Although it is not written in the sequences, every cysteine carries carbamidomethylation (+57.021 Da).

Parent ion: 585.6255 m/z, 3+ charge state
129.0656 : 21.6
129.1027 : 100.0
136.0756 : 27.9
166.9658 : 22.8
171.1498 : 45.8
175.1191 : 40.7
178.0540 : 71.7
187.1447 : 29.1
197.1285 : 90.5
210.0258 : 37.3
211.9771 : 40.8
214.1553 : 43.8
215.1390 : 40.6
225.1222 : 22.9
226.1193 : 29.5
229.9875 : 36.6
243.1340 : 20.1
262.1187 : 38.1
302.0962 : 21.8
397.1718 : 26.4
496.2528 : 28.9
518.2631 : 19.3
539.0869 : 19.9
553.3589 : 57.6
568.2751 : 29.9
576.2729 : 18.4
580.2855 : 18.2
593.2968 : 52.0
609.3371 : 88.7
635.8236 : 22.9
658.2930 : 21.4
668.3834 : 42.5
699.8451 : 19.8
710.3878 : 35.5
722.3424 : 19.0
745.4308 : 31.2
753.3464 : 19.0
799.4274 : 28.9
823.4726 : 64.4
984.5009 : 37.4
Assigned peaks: y(1)+ at 175.12, a(2)+ at 214.16, b(2)-NH3+ at 225.12, b(4)-NH3+ at 397.17, y(4)+ at 553.36, b(6)-H2O+ at 568.28, y(11)++ at 635.82, y(5)+ at 668.38, y(13)++ at 699.85, b(8)-H2O+ at 753.35, y(6)+ at 799.43, y(8)+ at 984.50
Sequence: QIDGATGQNAMN[Deamidated]HIKR, probability 90%
Calculated monoisotopic mass: 1753.8530 Da
Bond coverage: 7 of 15
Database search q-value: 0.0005
Observed mass: 1753.855 Da
Order taken from the database: Q1-D3, G4-A5, T6-Q8, N9-A10, H13-K15

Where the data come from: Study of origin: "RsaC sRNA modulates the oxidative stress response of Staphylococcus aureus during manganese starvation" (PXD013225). This one is from Staphylococcus aureus. Recorded for this sample: material: cytoplasmic proteins; method: label-free nanoLC-MS/MS. The digest was prepared with trypsin.